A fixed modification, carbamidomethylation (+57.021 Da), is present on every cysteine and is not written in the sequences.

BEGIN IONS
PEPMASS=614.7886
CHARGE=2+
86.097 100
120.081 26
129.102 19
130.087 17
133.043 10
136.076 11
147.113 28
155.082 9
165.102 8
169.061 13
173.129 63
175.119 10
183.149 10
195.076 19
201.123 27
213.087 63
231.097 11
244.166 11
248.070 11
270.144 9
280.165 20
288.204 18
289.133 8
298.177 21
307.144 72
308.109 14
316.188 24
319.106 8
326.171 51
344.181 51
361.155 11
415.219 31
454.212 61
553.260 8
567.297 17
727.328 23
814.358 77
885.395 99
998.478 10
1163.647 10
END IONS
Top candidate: [+42.0106]-TSLASCIFCK
Estimated confidence: 0.99
Mods: acetylation on the N-terminus | Molecular formula: C52H85N13O17S2 | Calculated mass: 1227.5628 Da | Matched intensity: 84% | Source protein: Adenosine 5'-monophosphoramidase HNT1 (BJF96_g9035, A0A2J8F976) | Location: 2-11 | Organism: Verticillium dahliae | Order not shown by the fragments: T1-S2
Ions assigned: 86.10 [immonium L/I], 885.40 [y_7], 814.36 [y_6], 307.14 [y_2], 213.09 [b_2-H2O], 173.13 [int SL-CO], 454.21 [y_3], 344.18 [b_3], 326.17 [b_3-H2O], 415.22 [b_4], 147.11 [y_1], 201.12 [int SL], 120.08 [immonium F], 316.19 [a_3], 727.33 [y_5], 129.10 [y_1-H2O], 567.30 [y_4], 130.09 [y_1-NH3], 308.11 [int FC], 361.16 [int SCI], 248.07 [int SC], 231.10 [b_2], 998.48 [y_8], 133.04 [immonium C(cam)], 319.11 [int ASC], 289.13 [y_2-H2O]

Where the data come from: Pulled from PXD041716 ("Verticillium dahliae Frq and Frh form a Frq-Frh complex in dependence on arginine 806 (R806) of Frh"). The origin of the sample is Verticillium dahliae JR2. Conditions of this sample: strain: JR2; material: mycelium; medium: simulated xylem medium; time: 2 days; extract: GFP pull-down eluate. Enzymatic digestion was performed using trypsin. The instrument used was Q Exactive HF. Fragments with a clear isotope pattern were recalculated as singly charged ions.